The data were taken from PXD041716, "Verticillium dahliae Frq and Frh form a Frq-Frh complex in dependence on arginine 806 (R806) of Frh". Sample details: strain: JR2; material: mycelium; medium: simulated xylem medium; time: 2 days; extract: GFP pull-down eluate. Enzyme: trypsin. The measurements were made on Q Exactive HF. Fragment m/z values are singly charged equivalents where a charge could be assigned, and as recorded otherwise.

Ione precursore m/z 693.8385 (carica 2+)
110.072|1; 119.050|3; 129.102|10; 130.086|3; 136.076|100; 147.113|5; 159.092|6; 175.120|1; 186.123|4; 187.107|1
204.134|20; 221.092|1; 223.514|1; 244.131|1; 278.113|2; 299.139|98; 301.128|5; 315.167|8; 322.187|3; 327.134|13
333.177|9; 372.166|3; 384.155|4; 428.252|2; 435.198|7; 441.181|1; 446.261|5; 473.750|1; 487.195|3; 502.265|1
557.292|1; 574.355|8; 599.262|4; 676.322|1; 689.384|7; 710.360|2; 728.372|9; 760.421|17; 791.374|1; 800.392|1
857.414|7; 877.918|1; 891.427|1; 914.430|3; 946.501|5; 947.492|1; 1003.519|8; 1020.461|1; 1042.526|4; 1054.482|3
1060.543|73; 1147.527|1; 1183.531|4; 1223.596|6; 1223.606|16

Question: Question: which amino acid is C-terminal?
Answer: K = lysine.

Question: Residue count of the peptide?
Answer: 12 residues.

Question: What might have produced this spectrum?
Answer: YYGGWADKIEGK
Confidence: 99%

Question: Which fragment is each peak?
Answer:
imm. Y: 136.076
a2: 299.139
y10: 1060.543
y2: 204.134
y7: 760.421
y11: 1223.606
b2: 327.134
y1-H2O: 129.102
y3: 333.177
y9: 1003.519
y5: 574.355
y3-H2O: 315.167
y6: 689.384
imm. W: 159.092
y8: 946.501
y4: 446.261
y1: 147.113
internal-GGW: 301.128
y10-H2O: 1042.526
b10: 1183.531
b3: 384.155
y2-H2O: 186.123
internal-GGWA: 372.166
y1-NH3: 130.086
internal-YGG: 278.113
y4-H2O: 428.252
y9²⁺: 502.265
y2-NH3: 187.107
internal-DK: 244.131
b4: 441.181
y8²⁺: 473.750
internal-YG: 221.092

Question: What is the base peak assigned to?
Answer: mz=136.076; ion=imm. Y; description=the immonium ion of tyrosine

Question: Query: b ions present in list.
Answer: b2, b3, b4 and b10.

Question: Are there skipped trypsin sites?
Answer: 1: after K8.

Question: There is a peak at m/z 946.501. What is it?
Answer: That's y8 at m/z 946.501, in other words the last 8 residues (WADKIEGK), charge 1+.